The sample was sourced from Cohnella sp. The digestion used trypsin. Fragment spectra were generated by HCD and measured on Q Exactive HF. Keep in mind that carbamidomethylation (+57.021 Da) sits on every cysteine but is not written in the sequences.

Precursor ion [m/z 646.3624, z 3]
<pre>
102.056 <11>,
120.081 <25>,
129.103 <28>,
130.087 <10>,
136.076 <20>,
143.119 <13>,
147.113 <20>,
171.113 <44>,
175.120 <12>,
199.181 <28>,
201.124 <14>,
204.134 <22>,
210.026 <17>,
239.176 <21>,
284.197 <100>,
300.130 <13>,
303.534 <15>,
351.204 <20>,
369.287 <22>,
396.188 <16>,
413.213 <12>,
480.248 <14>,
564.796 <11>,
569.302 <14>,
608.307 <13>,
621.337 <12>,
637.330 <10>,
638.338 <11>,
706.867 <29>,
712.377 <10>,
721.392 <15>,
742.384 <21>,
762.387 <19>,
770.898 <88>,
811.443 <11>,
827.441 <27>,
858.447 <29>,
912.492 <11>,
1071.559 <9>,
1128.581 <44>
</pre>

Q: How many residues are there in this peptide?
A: Residue count: 19.

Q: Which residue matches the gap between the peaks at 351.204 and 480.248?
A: A gap of 129.044 fits glutamate (E), residue mass 129.043.

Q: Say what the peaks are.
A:
147.11: y1 +K
204.13: y2 +G
351.20: y3 +F
480.25: y4 +E
608.31: y5 +Q
721.39: y6 +L
858.45: y7 +H
1071.56: y9 +NV
1128.58: y10 +G
564.80: y10++
621.34: y11++ +I
706.87: y13++ +GN
742.38: y14++ +A
770.90: y15++ +G
827.44: y16++ +I
912.49: y18++ +GL
171.11: b2 +IG
284.20: b3 +L
129.10: y1-H2O
130.09: y1-NH3
762.39: y15-NH3++
143.12: a2
300.13: int(GAGN)
102.06: Imm-E
120.08: Imm-F

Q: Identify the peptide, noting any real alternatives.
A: IGLIGAGNIGNVHLQEFGK
Posterior probability: 99%
Other contenders: none

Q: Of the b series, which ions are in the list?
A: b2 and b3.

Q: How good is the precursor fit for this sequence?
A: Calculation gives m/z 646.3583, hence an error of +6.4 ppm.